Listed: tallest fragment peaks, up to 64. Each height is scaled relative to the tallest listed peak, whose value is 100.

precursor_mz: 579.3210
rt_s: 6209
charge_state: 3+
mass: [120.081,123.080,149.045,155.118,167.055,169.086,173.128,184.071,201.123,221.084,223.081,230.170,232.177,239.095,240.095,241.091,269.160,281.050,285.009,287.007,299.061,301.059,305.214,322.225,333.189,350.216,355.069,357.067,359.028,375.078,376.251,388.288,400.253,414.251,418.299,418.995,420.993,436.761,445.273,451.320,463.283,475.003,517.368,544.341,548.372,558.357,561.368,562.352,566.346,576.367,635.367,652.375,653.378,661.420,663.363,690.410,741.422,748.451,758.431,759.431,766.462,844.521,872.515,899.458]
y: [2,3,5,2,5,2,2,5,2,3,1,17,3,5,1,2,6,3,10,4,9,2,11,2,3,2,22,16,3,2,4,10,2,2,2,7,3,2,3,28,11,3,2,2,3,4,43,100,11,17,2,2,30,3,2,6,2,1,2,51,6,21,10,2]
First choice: (+304.21)-ASINS(+79.97)LLSDK(+304.21) [very strong, 99%]
Mods: a TMTpro tag on the N-terminus, phosphorylation on S5 and a TMTpro tag on K10
Precursor error: -0.1 ppm
Share of listed intensity explained: 36%
Organism: Mus musculus
Observed mass: 1734.941 Da
Stretches of unproven order: S5-L6
Peak labels: y1 (451.32); y2 (566.35); y3 (653.38); y4 (766.46); b1 (376.25); b2 (463.28); b3 (576.37); b4 (690.41); y3-H2O (635.37); y4-H2O (748.45); b2-H2O (445.27); b3-H2O (558.36); b5-H3PO4 (759.43); b6-H3PO4 (872.52); a3 (548.37); intact tag (305.21)

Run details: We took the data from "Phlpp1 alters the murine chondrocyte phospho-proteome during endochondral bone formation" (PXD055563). The material is from Mus musculus. Protein cleavage by trypsin. Instrument for these spectra: Orbitrap Fusion Lumos.